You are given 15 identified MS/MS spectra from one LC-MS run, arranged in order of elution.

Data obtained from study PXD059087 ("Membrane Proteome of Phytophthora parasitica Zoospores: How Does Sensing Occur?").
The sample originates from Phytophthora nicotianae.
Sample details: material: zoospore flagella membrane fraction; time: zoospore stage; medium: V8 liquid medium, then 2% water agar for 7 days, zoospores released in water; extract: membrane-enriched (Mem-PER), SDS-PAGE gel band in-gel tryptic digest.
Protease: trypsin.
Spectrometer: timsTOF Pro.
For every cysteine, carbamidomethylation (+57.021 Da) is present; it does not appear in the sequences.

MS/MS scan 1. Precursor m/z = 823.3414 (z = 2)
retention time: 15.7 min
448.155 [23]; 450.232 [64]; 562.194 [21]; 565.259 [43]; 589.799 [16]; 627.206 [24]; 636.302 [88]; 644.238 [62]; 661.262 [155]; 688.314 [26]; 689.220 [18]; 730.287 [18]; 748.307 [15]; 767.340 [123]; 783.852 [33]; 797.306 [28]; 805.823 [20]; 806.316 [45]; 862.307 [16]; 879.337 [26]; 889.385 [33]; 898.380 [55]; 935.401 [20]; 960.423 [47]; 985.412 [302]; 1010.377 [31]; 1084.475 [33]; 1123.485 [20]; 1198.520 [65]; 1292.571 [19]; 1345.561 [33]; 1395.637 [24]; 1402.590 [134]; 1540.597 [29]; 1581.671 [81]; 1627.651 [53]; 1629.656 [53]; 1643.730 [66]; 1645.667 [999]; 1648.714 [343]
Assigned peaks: 450.23 (y4); 565.26 (y5); 636.30 (y6); 767.34 (y7); 898.38 (y8); 985.41 (y9); 1084.48 (y10); 1198.52 (y11); 1345.56 (y12); 1402.59 (y13); 448.16 (b4); 562.19 (b5); 661.26 (b6); 879.34 (b8); 1010.38 (b9); 644.24 (b6-NH3); 730.29 (b7-H2O); 862.31 (b8-NH3); 1645.67 (p)
What it could be:
1) DQGM(ox)NVSMMADSTSR	99%
Formula: C61H104N20O27S3
Calculated monoisotopic mass: 1644.6542 Da
Protein's organism: Phytophthora nicotianae
Observed mass: 1644.668 Da

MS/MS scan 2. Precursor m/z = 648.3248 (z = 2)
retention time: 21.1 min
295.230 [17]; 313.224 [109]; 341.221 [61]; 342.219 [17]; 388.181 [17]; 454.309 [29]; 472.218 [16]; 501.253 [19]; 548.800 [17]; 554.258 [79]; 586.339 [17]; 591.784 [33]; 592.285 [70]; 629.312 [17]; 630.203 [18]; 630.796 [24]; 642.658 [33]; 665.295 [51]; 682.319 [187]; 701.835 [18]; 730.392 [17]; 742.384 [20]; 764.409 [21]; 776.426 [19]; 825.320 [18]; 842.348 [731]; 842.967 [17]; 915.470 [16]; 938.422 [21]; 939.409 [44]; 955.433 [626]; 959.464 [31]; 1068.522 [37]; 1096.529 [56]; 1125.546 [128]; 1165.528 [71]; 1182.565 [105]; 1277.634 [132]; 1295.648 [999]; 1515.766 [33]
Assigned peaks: 554.26 (y4); 682.32 (y5); 842.35 (y6); 955.43 (y7); 1068.52 (y8); 1125.55 (y9); 1182.57 (y10); 591.78 (y10++); 341.22 (b4); 454.31 (b5); 742.38 (b7); 665.30 (y5-NH3); 825.32 (y6-NH3); 938.42 (y7-NH3); 1165.53 (y10-NH3); 313.22 (a4); 1295.65 (p)
What it could be:
1) IGGILCQSEYR	99%
Formula: C55H90N16O18S
Calculated monoisotopic mass: 1294.6340 Da
Observed mass: 1294.635 Da

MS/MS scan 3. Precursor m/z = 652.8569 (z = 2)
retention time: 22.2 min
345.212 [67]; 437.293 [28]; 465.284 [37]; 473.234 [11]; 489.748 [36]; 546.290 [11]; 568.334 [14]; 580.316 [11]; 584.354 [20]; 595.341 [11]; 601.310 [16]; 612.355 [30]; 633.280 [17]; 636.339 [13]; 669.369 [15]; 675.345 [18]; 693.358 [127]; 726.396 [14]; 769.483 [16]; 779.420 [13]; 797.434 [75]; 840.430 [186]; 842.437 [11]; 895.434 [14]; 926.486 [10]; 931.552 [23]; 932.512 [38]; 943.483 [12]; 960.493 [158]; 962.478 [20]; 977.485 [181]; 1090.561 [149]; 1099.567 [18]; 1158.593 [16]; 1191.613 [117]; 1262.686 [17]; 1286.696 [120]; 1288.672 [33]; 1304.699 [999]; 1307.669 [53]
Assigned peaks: 345.21 (y3); 636.34 (y6); 693.36 (y7); 840.43 (y8); 977.49 (y9); 1090.56 (y10); 1191.61 (y11); 465.28 (b4); 612.36 (b5); 669.37 (b6); 726.40 (b7); 797.43 (b8); 960.49 (b9); 1158.59 (b11); 675.35 (y7-H2O); 779.42 (b8-H2O); 584.35 (a5); 1304.70 (p)
What it could be:
1) LTIHFGGAYPTK	99%
Formula: C62H93N15O16
Calculated monoisotopic mass: 1303.6925 Da
Observed mass: 1303.699 Da

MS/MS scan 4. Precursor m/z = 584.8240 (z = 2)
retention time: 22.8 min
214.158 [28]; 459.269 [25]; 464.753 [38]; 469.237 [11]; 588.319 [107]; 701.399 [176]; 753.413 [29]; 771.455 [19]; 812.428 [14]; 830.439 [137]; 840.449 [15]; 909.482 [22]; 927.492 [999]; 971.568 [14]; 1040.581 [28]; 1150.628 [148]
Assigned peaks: 459.27 (y4); 588.32 (y5); 701.40 (y6); 830.44 (y7); 927.49 (y8); 1040.58 (y9); 812.43 (y7-H2O); 909.48 (y8-H2O); 214.16 (a2)
What it could be:
1) QLPEIENAVR	99%
Formula: C50H85N15O17
Calculated monoisotopic mass: 1167.6248 Da
Observed mass: 1167.633 Da

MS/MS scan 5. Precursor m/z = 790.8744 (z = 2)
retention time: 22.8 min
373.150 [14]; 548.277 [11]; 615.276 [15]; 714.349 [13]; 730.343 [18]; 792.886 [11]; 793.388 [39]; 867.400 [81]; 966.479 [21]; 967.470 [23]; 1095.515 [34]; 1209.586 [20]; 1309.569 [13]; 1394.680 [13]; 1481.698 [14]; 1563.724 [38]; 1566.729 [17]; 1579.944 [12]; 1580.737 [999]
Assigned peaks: 730.34 (y6); 867.40 (y7); 966.48 (y8); 1095.52 (y9); 1394.68 (y11); 373.15 (b3); 615.28 (b5); 714.35 (b6); 1309.57 (b11); 1580.74 (p)
What it could be:
1) DAWLEVHEEAEPR	99%
Formula: C69H101N19O24
Calculated monoisotopic mass: 1579.7267 Da
Observed mass: 1579.734 Da

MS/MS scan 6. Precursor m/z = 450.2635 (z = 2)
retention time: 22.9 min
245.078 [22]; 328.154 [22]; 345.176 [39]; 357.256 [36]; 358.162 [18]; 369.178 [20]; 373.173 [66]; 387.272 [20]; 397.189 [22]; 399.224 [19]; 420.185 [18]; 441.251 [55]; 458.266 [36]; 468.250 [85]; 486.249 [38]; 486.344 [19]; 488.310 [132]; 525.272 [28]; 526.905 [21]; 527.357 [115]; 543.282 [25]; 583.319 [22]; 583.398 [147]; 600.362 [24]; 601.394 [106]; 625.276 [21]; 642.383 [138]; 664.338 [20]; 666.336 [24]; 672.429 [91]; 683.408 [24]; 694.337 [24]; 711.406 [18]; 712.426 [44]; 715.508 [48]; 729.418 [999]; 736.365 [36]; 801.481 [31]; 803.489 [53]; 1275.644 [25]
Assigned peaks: 357.26 (y3); 527.36 (y5); 642.38 (y6); 729.42 (y7); 373.17 (b4); 543.28 (b6); 711.41 (y7-H2O); 525.27 (b6-H2O); 345.18 (a4); 399.22 (internal-DGIL)
What it could be:
1) GISDGILPK	99%
Formula: C40H70N10O13
Calculated monoisotopic mass: 898.5124 Da
Observed mass: 898.512 Da

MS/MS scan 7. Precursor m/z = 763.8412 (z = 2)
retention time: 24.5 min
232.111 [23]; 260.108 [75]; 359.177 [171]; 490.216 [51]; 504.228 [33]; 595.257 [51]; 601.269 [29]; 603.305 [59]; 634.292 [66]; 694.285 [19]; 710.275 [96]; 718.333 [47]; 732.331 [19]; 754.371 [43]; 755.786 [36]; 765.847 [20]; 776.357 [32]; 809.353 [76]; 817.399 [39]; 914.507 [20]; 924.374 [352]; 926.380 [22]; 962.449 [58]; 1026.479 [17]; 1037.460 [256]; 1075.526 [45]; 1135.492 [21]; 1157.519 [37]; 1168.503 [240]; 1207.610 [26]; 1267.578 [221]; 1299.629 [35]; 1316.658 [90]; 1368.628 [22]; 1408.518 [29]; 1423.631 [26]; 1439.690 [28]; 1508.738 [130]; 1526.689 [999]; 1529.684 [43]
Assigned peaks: 595.26 (y5); 710.28 (y6); 809.35 (y7); 924.37 (y8); 1037.46 (y9); 1168.50 (y10); 1267.58 (y11); 634.29 (y11++); 260.11 (b2); 359.18 (b3); 490.22 (b4); 603.31 (b5); 718.33 (b6); 817.40 (b7); 232.11 (a2)
What it could be:
1) CVVMLDVDSCNSK	99%
Formula: C60H103N17O23S3
Calculated monoisotopic mass: 1525.6575 Da
Observed mass: 1525.668 Da

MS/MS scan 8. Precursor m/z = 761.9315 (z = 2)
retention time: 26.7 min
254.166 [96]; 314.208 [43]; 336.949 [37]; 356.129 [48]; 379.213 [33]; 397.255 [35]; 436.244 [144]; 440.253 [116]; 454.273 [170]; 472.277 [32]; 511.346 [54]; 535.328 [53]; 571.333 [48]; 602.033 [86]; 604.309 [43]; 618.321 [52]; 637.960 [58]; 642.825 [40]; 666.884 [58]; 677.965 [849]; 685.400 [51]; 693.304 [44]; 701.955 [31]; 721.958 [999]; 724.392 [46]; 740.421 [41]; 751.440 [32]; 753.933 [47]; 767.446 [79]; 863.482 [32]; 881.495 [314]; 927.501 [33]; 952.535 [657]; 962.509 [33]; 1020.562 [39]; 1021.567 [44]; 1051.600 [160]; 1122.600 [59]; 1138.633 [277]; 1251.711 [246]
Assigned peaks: 397.26 (y3); 767.45 (y6); 881.50 (y7); 952.54 (y8); 1051.60 (y9); 1138.63 (y10); 1251.71 (y11); 472.28 (b5); 863.48 (y7-H2O); 666.88 (y12-H2O++); 454.27 (b5-H2O); 314.21 (internal-TVL); 379.21 (internal-QLH)
What it could be:
1) ATVLSVANEQLHIK	99%
Formula: C67H115N19O21
Calculated monoisotopic mass: 1521.8515 Da
Observed mass: 1521.848 Da

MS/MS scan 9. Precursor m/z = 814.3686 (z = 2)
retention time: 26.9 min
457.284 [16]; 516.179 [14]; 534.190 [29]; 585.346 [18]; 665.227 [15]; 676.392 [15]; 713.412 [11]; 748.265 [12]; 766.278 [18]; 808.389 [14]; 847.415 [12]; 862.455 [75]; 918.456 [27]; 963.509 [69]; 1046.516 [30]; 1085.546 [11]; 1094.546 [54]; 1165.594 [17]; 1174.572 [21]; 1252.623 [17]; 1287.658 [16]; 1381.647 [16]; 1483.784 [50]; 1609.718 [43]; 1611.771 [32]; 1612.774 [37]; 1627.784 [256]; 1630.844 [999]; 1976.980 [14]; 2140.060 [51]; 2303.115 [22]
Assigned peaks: 676.39 (y6); 862.46 (y8); 963.51 (y9); 1094.55 (y10); 1165.59 (y11); 1252.62 (y12); 1381.65 (y13); 534.19 (b5); 665.23 (b6); 766.28 (b7); 516.18 (b5-H2O); 748.27 (b7-H2O)
What it could be:
1) MDESAMTGESDLLTK	99%
Formula: C65H110N16O28S2
Calculated monoisotopic mass: 1626.7117 Da
Observed mass: 1626.723 Da

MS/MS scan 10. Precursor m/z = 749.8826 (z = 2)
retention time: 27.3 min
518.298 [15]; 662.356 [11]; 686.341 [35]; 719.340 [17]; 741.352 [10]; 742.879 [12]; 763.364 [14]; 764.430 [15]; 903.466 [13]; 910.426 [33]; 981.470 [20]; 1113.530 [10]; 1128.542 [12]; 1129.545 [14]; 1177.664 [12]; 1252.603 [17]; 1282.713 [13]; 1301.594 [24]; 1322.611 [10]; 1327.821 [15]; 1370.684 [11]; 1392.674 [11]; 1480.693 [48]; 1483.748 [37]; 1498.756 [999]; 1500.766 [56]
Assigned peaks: 763.36 (y7); 910.43 (y8); 981.47 (y9); 1128.54 (y10); 1370.68 (y12); 518.30 (b4); 1498.76 (p); 1129.55 (y10 iso1)
What it could be:
1) KEIFAFSVATDDR	90%
Formula: C67H103N17O22
Calculated monoisotopic mass: 1497.7464 Da
Observed mass: 1497.751 Da

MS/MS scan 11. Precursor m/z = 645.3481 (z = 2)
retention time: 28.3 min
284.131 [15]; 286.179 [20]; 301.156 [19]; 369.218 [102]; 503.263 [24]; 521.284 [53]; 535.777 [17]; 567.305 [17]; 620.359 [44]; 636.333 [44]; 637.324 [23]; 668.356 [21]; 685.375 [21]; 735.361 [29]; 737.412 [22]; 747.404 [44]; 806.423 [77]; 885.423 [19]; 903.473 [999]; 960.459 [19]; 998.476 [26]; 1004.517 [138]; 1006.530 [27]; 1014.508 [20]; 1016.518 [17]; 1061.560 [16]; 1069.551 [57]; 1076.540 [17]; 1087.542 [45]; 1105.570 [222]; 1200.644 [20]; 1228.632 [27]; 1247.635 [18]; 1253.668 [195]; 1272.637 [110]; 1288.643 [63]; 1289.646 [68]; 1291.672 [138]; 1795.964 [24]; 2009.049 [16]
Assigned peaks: 521.28 (y4); 620.36 (y5); 806.42 (y7); 903.47 (y8); 1004.52 (y9); 1105.57 (y10); 286.18 (b3); 1087.54 (y10-H2O); 1200.64 (y11-H2O); 369.22 (b4-H2O); 636.33 (p-H2O++)
What it could be:
1) AITTPADVFAQR	99%
Formula: C57H92N16O18
Calculated monoisotopic mass: 1288.6776 Da
Observed mass: 1288.682 Da

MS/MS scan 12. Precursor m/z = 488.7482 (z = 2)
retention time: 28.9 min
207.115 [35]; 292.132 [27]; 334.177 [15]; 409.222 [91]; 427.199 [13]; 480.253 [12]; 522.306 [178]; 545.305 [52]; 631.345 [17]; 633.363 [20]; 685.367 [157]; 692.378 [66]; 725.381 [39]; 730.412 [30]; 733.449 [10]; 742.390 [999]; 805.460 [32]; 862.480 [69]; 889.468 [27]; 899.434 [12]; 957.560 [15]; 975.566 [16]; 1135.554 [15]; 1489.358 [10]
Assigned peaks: 409.22 (y3); 522.31 (y4); 685.37 (y5); 742.39 (y6); 889.47 (y7); 292.13 (b3); 334.18 (y5-H2O++); 207.12 (a2)
What it could be:
1) SFGYIFSR	99%
Formula: C47H65N11O12
Calculated monoisotopic mass: 975.4814 Da
Observed mass: 975.482 Da

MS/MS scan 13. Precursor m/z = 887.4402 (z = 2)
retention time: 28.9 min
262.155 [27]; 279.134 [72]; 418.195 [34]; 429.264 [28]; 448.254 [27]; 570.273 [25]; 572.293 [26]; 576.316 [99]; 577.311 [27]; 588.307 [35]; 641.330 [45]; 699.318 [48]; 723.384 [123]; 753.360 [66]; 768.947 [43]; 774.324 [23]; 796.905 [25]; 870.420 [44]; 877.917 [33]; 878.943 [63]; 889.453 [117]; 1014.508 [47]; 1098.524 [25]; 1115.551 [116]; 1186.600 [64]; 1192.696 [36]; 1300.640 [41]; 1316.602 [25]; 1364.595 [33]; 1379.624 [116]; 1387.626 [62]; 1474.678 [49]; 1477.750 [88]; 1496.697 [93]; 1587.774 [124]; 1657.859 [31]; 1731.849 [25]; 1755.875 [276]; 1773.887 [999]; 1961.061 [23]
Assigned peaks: 262.16 (y2); 448.25 (y4); 576.32 (y5); 723.38 (y6); 1014.51 (y8); 1115.55 (y9); 1186.60 (y10); 1300.64 (y11); 1474.68 (y13); 1587.77 (y14); 588.31 (b6); 1098.52 (y9-NH3); 641.33 (b7-H2O); 870.42 (b9-H2O); 878.94 (p-NH3++); 1773.89 (p)
What it could be:
1) VSISSNATQYFQSVSR	99%
Formula: C76H120N22O27
Calculated monoisotopic mass: 1772.8693 Da
Protein's organism: Phytophthora nicotianae
Observed mass: 1772.866 Da

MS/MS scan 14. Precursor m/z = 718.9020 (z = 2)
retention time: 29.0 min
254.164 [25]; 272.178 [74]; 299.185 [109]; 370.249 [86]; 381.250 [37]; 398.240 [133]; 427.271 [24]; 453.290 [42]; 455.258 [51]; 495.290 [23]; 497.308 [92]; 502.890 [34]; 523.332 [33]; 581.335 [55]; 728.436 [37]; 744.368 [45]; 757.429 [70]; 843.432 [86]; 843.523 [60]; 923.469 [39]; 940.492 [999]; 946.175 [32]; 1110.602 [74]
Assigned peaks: 744.37 (y6); 843.43 (y7); 940.49 (y8); 1110.60 (y10); 398.24 (b5); 497.31 (b6); 923.47 (y8-NH3)
What it could be:
1) AGVVAVPVYPPDPR	90%
Formula: C67H105N17O18
Calculated monoisotopic mass: 1435.7823 Da
Observed mass: 1435.789 Da

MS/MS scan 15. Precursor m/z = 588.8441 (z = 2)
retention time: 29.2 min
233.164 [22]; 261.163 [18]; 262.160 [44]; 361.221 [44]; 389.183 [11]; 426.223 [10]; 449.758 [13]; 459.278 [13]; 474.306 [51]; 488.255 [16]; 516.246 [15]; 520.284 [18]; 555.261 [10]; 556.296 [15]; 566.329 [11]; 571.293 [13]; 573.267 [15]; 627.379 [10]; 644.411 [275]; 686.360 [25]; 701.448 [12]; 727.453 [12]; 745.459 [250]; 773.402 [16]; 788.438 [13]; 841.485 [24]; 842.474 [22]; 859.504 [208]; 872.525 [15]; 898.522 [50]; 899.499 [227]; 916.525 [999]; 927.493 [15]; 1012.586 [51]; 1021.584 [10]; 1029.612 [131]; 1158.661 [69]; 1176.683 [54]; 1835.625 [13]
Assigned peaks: 361.22 (y3); 474.31 (y4); 644.41 (y6); 745.46 (y7); 859.50 (y8); 916.53 (y9); 1029.61 (y10); 261.16 (b2); 627.38 (y6-NH3); 727.45 (y7-H2O); 841.49 (y8-H2O); 842.47 (y8-NH3); 898.52 (y9-H2O); 899.50 (y9-NH3); 449.76 (y9-H2O++); 1012.59 (y10-NH3); 516.25 (b5-NH3); 573.27 (b6-NH3); 686.36 (b7-NH3); 233.16 (a2); 1176.68 (p)
What it could be:
1) FLGNTGLLVSR	99%
Formula: C53H89N15O15
Calculated monoisotopic mass: 1175.6663 Da
Observed mass: 1175.674 Da